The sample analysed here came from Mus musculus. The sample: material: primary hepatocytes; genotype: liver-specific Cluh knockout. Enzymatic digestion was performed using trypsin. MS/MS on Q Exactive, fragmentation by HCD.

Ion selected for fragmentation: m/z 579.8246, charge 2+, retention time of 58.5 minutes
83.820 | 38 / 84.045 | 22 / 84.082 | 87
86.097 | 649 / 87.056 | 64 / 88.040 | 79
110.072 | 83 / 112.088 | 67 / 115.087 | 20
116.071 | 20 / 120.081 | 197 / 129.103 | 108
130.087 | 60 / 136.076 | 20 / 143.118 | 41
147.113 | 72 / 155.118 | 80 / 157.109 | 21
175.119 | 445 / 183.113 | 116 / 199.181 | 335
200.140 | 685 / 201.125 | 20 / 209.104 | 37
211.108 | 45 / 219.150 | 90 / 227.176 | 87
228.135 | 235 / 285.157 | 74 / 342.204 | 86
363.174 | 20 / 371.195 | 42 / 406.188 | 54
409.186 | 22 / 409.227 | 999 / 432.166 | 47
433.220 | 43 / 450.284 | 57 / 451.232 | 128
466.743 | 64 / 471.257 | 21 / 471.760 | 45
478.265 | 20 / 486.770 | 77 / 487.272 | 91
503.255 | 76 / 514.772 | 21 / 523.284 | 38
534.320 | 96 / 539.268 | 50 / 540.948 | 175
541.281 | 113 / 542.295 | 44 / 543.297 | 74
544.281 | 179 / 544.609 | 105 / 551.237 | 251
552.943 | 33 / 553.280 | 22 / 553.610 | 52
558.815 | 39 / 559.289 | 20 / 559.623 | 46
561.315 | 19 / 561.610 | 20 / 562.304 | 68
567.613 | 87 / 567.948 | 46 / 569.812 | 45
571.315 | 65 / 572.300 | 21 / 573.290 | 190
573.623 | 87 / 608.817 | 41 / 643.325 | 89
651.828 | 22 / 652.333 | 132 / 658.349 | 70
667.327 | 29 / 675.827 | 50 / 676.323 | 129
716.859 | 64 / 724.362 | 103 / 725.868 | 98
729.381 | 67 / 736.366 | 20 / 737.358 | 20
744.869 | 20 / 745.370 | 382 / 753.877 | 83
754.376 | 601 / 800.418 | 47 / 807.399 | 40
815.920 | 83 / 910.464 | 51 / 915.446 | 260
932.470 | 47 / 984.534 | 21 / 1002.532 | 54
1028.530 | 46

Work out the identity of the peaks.
y1 175.119
y3 406.188
y7^2+ 409.227
y8 932.470
y8^2+ 466.743
y9^2+ 523.284
b2 227.176
b3 342.204
b9 984.534
y1-H2O 157.109
y4-H2O 544.281
y5-NH3 658.349
y6-NH3 729.381
y7-NH3 800.418
y8-NH3 915.446
y9-NH3 1028.530
y9-NH3^2+ 514.772
a2 199.181
parent-NH3^2+ 571.315
internal IDAA 371.195
imm. L/I 86.097
imm. D 88.040
imm. R-NH3 112.088

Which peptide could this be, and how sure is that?
IIDAALRAC(cam)R
Probability correct: 95%